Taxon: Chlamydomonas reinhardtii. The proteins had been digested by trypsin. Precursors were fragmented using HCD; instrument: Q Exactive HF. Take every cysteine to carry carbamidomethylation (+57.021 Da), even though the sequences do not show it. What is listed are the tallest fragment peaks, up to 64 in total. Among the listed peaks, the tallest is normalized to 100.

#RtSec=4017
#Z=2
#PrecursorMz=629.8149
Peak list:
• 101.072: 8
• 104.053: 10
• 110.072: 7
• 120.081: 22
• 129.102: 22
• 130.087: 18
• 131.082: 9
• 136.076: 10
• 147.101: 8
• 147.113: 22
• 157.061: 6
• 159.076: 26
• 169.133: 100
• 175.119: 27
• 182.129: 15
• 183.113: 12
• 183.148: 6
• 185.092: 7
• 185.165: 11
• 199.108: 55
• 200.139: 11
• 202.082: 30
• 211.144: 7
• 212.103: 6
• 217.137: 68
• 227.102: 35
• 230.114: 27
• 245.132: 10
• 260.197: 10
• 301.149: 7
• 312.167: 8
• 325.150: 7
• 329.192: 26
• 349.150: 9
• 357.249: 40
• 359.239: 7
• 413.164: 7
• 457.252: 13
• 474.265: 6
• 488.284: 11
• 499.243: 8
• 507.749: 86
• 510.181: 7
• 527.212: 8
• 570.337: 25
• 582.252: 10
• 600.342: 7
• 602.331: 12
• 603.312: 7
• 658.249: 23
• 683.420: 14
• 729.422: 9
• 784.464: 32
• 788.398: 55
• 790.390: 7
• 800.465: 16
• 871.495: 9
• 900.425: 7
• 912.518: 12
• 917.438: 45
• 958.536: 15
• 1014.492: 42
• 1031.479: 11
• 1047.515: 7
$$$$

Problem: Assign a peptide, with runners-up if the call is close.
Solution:
- LMPEGENMPLK (near certain, 99%)

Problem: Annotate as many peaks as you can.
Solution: 104.05 immonium M; 129.10 y1-H2O; 130.09 y1-NH3; 147.11 y1; 217.14 a2; 245.13 b2; 260.20 y2; 357.25 y3; 413.16 int PEGE; 488.28 y4; 507.75 y9++; 527.21 int PEGEN; 602.33 y5; 658.25 int PEGENM; 788.40 y7; 917.44 y8; 1014.49 y9